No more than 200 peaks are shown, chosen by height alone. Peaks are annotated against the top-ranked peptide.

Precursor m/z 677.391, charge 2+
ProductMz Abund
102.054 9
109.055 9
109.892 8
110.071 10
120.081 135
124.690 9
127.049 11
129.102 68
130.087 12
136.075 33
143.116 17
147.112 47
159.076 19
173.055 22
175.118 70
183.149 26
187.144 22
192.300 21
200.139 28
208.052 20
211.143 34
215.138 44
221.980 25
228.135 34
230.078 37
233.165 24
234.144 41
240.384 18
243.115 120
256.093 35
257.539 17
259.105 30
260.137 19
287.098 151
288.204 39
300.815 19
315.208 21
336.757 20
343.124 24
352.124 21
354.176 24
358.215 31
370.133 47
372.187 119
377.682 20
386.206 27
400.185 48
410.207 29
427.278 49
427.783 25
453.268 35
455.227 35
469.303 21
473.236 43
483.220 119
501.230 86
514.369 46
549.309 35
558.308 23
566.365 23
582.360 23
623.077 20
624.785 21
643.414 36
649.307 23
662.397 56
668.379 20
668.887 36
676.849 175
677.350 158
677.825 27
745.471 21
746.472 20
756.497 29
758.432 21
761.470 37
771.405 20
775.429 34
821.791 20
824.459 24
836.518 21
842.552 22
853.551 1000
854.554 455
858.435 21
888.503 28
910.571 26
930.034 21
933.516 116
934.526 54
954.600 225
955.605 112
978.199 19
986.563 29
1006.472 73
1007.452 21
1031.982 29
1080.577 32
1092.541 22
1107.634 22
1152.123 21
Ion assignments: y1 +R at 175.12 | y2 +L at 288.20 | y4 +LL at 514.37 | y5 +E at 643.41 | y6 +L at 756.50 | y7 +P at 853.55 | y7++ at 427.28 | y8 +T at 954.60 | b2 +DG at 173.06 | b3 +G at 230.08 | b4 +G at 287.10 | b5 +L at 400.19 | b6 +T at 501.23 | y7-NH3 at 836.52 | y11-H2O++ at 582.36 | b6-H2O at 483.22 | a4 at 259.11 | a5 at 372.19 | a6 at 473.24 | parent-H2O++ at 668.38 | parent-NH3++ at 668.89 | PL-CO internal at 183.15 | LT-CO internal at 187.14 | PL internal at 211.14 | LT internal at 215.14 | GGL internal at 228.14 | PLEL internal at 453.27 | LELL internal at 469.30 | immonium E at 102.05 | y7++ 13C at 427.78 | y7 13C at 854.55 | y8 13C at 955.61
Top hit: DGGGLTPLELLLR
ID confidence: 99%
Runners-up: nothing close
Mods: none; Calculated monoisotopic mass: 1352.7664 Da; Bond coverage: 10 of 12; Residues whose order the peaks leave open: D1-G2

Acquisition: For these spectra the fragmentation method was HCD. The sample consists of synthetic peptides.